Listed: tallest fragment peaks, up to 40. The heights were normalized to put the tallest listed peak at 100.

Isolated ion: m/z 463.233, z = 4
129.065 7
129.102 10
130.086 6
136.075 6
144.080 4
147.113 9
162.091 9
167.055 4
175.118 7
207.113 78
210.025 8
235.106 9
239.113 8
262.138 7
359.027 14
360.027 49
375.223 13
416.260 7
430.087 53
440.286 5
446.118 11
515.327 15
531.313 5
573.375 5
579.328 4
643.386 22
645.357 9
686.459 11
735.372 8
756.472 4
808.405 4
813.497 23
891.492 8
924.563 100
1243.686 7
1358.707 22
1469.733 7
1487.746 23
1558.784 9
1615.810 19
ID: SFGAEDSHKFVNGVLDK - very strong
Mods: none | Molecular formula: C82H124N22O27 | Theoretical neutral mass: 1848.9006 Da | Explained intensity: 40% | Order not fixed by the main ion series: S1-F2, S7-K9, F10-V11, G13-V14
Ions assigned:
129.065 7 none
129.102 10 y1-H2O
130.086 6 y1-NH3
136.075 6 none
144.080 4 none
147.113 9 y1
162.091 9 none
167.055 4 none
175.118 7 none
207.113 78 a2
210.025 8 none
235.106 9 b2
239.113 8 none
262.138 7 y2
359.027 14 none
360.027 49 none
375.223 13 y3
416.260 7 none
430.087 53 none
440.286 5 none
446.118 11 none
515.327 15 none
531.313 5 y5
573.375 5 none
579.328 4 none
643.386 22 none
645.357 9 y6
686.459 11 none
735.372 8 y13-H2O++
756.472 4 none
808.405 4 y15++
813.497 23 none
891.492 8 y8
924.563 100 none
1243.686 7 y11
1358.707 22 y12
1469.733 7 y13-H2O
1487.746 23 y13
1558.784 9 y14
1615.810 19 y15

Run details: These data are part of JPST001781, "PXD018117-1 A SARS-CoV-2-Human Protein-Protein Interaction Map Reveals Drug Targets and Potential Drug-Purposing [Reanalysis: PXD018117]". Proteins were subjected to digestion with trypsin. Source instrument: Q Exactive Plus.